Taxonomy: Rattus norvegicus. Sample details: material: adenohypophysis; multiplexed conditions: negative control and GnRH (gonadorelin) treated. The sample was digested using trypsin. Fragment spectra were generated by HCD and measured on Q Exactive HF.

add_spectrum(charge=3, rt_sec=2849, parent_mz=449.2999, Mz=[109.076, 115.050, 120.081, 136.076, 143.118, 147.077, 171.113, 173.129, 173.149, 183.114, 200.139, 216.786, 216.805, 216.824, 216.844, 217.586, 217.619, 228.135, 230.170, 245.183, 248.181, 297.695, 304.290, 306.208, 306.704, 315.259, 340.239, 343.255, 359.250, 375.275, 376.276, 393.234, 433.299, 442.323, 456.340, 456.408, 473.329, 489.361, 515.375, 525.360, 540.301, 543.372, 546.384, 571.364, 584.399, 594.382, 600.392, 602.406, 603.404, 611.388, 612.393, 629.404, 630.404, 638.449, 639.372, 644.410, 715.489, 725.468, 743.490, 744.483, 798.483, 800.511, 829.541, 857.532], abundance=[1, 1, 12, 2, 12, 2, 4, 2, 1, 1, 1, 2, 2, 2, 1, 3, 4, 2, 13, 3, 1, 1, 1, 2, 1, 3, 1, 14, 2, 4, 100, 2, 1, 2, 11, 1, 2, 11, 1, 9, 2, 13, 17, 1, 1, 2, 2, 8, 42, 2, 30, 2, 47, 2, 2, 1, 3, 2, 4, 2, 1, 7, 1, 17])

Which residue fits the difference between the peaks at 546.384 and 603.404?
Subtraction gives 57.020, which matches the residue mass of glycine (G) (57.021).

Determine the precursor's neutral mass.
A neutral mass of 1344.878 Da follows from (m/z − 1.00728) × 3.

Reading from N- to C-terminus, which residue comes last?
Lysine, i.e. K.

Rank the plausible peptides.
(+229.16)-LLSSLGGIK(+229.16), firm, 99%

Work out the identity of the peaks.
ion	m/z
GG internal	115.05
LG-CO internal	143.12
LG internal	171.11
LGG internal	228.14
cleaved tag	230.17
y(2)^2	245.18
a(1)	315.26
b(1)	343.26
y(1)-NH3	359.25
y(1)	376.28
b(2)	456.34
y(2)	489.36
a(3)	515.38
b(3)-H2O	525.36
b(3)	543.37
y(3)	546.38
a(4)	602.41
y(4)	603.40
b(4)-H2O	612.39
b(4)	630.40
a(5)	715.49
b(5)	743.49
b(6)	800.51
a(7)	829.54
b(7)	857.53

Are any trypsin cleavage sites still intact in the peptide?
No site was missed.

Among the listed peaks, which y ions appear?
y1, y2, y3 and y4.